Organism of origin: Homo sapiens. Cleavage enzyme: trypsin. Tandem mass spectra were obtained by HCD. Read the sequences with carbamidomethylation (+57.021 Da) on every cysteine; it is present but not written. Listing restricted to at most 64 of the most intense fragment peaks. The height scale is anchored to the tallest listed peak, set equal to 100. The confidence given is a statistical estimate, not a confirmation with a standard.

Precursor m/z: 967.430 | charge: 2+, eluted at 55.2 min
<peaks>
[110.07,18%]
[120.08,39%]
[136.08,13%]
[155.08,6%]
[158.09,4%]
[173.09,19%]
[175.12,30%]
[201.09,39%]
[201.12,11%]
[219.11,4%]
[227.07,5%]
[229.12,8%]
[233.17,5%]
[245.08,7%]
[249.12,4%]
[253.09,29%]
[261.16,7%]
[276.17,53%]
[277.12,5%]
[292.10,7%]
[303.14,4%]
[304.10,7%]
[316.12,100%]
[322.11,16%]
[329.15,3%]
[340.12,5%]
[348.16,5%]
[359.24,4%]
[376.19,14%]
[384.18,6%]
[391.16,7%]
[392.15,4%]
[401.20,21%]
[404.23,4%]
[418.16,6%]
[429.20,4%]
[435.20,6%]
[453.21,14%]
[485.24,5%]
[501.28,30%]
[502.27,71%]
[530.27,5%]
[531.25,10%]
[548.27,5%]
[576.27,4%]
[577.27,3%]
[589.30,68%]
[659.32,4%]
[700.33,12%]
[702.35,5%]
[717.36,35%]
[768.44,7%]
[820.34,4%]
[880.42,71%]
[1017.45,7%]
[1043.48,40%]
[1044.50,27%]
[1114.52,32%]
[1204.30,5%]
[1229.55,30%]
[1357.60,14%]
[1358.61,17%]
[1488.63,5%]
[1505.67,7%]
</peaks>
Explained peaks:
175.12  y1 +R
276.17  y2 +T
502.27  y4 +PE
589.30  y5 +S
717.36  y6 +Q
880.42  y7 +Y
1043.48  y8 +Y
1114.52  y9 +A
1229.55  y10 +D
1358.61  y11 +Q[Deamidated]
1505.67  y12 +F
201.09  b2 +AE
316.12  b3 +D
429.20  b4 +L
576.27  b5 +F
820.34  b7 +Q[Deamidated]D
158.09  y1-NH3
485.24  y4-NH3
700.33  y6-NH3
1488.63  y12-NH3
173.09  a2
401.20  a4
548.27  a5
201.12  internal-DL-CO
227.07  internal-ED-H2O
229.12  internal-DL
233.17  internal-LF-CO
245.08  internal-ED
249.12  internal-FQ[Deamidated]-CO
261.16  internal-LF
277.12  internal-FQ[Deamidated]
376.19  internal-DLF
392.15  internal-FQ[Deamidated]D
120.08  immonium F
136.08  immonium Y
Candidates:
- AEDLFQ[Deamidated]DAYYQSPETR (prob. 0.99)
Modifications: deamidation on Q6; Chemical formula: C85H120N20O32; Share of listed intensity explained: 75%; Backbone bonds with an ion: 13 of 15; From protein: Probable bifunctional dTTP/UTP pyrophosphatase/methyltransferase protein (ASMTL, O95671); Observed mass: 1932.845 Da